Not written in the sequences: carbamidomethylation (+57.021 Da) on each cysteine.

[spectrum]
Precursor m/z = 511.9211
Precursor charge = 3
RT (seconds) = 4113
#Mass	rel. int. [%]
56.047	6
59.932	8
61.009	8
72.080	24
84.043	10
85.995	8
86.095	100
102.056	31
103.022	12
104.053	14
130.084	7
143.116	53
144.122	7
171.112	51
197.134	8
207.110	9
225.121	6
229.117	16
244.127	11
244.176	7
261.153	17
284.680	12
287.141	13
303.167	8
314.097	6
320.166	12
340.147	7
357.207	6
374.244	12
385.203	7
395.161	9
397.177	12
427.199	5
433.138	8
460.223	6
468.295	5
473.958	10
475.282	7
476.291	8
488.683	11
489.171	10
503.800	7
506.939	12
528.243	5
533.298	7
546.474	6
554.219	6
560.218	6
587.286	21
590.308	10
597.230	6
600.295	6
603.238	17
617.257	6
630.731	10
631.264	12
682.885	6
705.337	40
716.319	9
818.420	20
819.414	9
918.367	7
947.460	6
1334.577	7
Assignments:
261.153	y(2)+
374.244	y(3)+
475.282	y(4)+
590.308	y(5)+
705.337	y(6)+
818.420	y(7)+
947.460	y(8)+
171.112	b(2)+
587.286	b(6)+
716.319	b(7)+
130.084	y(1)-NH3+
244.127	y(2)-NH3+
357.207	y(3)-NH3+
287.141	y(5)-NH3++
617.257	y(11)-NH3++
143.116	a(2)+
229.117	int. LD
385.203	int. VLGD
433.138	int. GDME
72.080	Imm-V
84.043	Imm-E-H2O
86.095	Imm-L/I
102.056	Imm-E
104.053	Imm-M
Likeliest peptide: AVLGDMELDDTLNK (prob. 99%)
Calculated monoisotopic mass: 1532.7392 Da; Matched intensity: 60%; Bonds covered: 8 of 13; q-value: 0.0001; Species: Haloferax mediterranei

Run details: The sample material stems from Haloferax mediterranei ATCC 33500. The sample: strain: R-4 (ATCC 33500); material: membrane fraction (detergent micelles); genotype: wild type; treatment: anaerobic with 50 mM nitrate (denitrifying); time: 6 days anaerobic incubation; medium: 20% salt water with 0.5% yeast extract; extract: Triton X-100 solubilised membrane proteins; method: reversed-phase peptide LC, positive ESI QTOF, Auto MS/MS. The proteins were cleaved with trypsin. The experiment used CID for fragmentation.